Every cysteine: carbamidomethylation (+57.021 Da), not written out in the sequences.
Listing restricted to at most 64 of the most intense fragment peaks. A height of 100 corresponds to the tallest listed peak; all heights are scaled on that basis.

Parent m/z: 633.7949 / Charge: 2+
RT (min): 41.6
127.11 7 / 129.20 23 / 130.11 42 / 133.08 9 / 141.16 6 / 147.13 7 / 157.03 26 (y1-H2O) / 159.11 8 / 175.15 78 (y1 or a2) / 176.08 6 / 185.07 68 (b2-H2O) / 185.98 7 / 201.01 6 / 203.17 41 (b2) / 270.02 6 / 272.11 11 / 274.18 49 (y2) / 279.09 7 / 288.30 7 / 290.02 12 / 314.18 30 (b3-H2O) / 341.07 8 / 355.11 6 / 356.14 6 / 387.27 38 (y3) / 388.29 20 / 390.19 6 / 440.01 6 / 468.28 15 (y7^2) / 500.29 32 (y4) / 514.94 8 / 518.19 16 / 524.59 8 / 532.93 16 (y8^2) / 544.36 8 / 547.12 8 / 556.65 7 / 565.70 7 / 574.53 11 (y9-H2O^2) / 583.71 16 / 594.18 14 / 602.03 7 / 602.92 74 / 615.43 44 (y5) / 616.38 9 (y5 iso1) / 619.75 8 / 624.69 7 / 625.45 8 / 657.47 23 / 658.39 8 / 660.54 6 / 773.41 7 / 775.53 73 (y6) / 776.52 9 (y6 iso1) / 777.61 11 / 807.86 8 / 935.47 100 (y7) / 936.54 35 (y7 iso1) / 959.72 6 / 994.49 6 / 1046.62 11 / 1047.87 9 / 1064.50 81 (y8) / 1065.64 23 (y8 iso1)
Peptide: TTECCDLLVR (99%)
Mods: only the fixed ones
Theoretical neutral mass: 1265.5744 Da
Bonds covered: 7 of 9
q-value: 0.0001
Precursor neutral mass: 1265.575 Da

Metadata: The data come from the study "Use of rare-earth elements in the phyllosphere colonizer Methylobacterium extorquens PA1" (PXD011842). The biological material was derived from Methylorubrum extorquens PA1. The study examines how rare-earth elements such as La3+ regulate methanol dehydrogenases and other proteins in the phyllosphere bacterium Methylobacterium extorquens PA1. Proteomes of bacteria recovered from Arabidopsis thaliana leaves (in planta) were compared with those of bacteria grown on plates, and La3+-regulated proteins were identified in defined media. Sample conditions: strain: PA1; material: bacterial cells. Proteolysis was carried out with trypsin. Spectra from Orbitrap Fusion, fragmentation method HCD. Low-resolution MS/MS; allow 0.5 m/z on fragment masses.